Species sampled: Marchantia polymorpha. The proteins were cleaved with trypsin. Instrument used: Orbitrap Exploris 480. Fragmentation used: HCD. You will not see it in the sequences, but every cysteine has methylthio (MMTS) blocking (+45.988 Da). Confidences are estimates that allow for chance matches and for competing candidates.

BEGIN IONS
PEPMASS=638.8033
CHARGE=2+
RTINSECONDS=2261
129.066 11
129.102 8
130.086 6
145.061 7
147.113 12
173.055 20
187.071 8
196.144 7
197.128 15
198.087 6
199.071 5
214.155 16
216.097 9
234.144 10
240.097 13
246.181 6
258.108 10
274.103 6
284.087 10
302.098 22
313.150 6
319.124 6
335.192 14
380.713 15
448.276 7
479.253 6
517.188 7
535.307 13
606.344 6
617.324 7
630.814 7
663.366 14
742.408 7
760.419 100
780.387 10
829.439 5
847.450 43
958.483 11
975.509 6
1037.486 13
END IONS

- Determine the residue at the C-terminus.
  Residue: lysine (K).

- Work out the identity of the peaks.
  147.113 y1; 234.144 y2; 335.192 y3; 448.276 y4; 535.307 y5; 606.344 y6; 663.366 y7; 760.419 y8; 380.713 y8^2+; 847.450 y9; 975.509 y10; 173.055 b2; 302.098 b3; 517.188 b5; 129.102 y1-18; 130.086 y1-17; 742.408 y8-18; 829.439 y9-18; 958.483 y10-17; 479.253 y10-18^2+; 284.087 b3-18; 145.061 a2; 274.103 a3; 129.066 int GA; 187.071 int GE; 198.087 int QS-18; 216.097 int QS; 240.097 int EQ-18; 258.108 int EQ; 313.150 int QSP

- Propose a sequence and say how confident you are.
  #1 DGEQSPGASLTSK | firm, 99%

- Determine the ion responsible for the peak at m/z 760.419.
  The ion observed at m/z 760.419 is y8. It represents the last 8 residues (PGASLTSK), charge 1+.

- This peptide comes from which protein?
  2-isopropylmalate synthase (AXG93_1200s1730, A0A176WL07), residues 108 to 120.

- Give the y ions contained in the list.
  y1, y2, y3, y4, y5, y6, y7, y8, y9 and y10.